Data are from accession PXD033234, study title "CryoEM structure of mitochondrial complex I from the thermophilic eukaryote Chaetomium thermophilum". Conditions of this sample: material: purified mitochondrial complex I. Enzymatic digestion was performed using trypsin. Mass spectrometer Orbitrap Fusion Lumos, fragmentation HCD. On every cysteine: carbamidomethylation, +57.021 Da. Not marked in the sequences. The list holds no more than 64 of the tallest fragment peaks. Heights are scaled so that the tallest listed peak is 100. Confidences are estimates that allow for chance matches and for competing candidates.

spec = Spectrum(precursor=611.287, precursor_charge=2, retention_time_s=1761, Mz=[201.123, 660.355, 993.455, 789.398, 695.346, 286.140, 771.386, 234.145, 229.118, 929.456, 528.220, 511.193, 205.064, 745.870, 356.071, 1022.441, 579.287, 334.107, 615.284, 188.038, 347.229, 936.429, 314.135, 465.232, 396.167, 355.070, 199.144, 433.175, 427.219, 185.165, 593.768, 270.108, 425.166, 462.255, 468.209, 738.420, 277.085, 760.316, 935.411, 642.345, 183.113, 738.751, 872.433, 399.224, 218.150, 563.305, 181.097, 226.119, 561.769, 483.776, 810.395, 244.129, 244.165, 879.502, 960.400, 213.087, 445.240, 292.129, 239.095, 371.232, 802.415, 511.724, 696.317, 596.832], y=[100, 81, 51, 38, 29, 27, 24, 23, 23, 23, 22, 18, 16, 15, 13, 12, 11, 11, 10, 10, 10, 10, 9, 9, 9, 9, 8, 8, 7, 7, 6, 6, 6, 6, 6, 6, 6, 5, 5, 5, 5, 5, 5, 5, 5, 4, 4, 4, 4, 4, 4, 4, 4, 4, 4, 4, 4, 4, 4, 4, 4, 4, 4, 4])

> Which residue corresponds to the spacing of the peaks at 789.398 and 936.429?
The gap is 147.031, which matches methionine (M) with oxidation, residue mass 147.035.

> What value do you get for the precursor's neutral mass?
1220.559 Da, i.e. (m/z − 1.00728) × 2.

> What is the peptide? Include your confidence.
- DLGM(ox)EPTDISK (99%)

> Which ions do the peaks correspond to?
201.123: a2
205.064: GM(ox) internal
229.118: b2
234.145: y2
277.085: M(ox)E internal
286.140: b3
314.135: PTD internal
334.107: GM(ox)E internal
347.229: y3
427.219: PTDI internal
433.175: b4
462.255: y4
563.305: y5
579.287: parent-CH4SO^2
642.345: y6-H2O
660.355: y6
696.317: b7-CH4SO
760.316: b7
771.386: y7-H2O
789.398: y7
872.433: y8-CH4SO
929.456: y9-CH4SO
936.429: y8
993.455: y9